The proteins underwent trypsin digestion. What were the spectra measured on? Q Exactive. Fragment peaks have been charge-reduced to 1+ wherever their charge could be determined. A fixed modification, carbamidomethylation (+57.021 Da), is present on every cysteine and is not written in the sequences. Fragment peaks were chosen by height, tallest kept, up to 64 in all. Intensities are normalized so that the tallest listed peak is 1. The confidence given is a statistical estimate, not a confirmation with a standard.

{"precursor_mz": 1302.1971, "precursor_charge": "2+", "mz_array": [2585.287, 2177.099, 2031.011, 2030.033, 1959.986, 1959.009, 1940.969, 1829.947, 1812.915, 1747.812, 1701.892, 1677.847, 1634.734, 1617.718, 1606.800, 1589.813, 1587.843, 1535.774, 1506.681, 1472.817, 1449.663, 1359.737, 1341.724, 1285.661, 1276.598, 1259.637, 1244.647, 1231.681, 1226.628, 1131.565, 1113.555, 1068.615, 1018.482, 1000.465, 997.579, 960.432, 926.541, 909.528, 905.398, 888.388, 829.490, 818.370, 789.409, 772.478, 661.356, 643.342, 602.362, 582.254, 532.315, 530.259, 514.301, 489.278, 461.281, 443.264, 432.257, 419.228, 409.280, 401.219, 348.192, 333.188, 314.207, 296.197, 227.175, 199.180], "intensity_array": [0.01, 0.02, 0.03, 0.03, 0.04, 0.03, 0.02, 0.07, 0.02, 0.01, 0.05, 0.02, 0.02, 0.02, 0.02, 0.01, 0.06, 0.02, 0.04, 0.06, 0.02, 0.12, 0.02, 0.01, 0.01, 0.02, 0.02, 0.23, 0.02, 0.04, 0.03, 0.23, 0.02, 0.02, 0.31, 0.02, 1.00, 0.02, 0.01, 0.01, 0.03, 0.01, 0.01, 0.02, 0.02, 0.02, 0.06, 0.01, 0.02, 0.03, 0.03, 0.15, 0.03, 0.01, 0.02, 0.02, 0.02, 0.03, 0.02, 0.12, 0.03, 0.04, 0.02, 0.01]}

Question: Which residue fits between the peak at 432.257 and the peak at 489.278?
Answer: The step is 57.021; glycine (G) has residue mass 57.021 and matches it.

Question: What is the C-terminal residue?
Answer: It is arginine (R).

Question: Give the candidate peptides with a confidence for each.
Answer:
1) IISLFAEQNDLQYAAPGGLIGVGTR, near certain, 99%

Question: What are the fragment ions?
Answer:
333.19 y(3)
432.26 y(4)
489.28 y(5)
602.36 y(6)
829.49 y(9)
926.54 y(10)
997.58 y(11)
1068.62 y(12)
1231.68 y(13)
1359.74 y(14)
1472.82 y(15)
1587.84 y(16)
1701.89 y(17)
1829.95 y(18)
1959.01 y(19)
2030.03 y(20)
2177.10 y(21)
227.18 b(2)
314.21 b(3)
1131.57 b(10)
1244.65 b(11)
1535.77 b(13)
1606.80 b(14)
1677.85 b(15)
1341.72 y(14)-18
1812.92 y(18)-17
1940.97 y(19)-18
296.20 b(3)-18
409.28 b(4)-18
1113.56 b(10)-18
199.18 a(2)
348.19 SLF internal
419.23 SLFA internal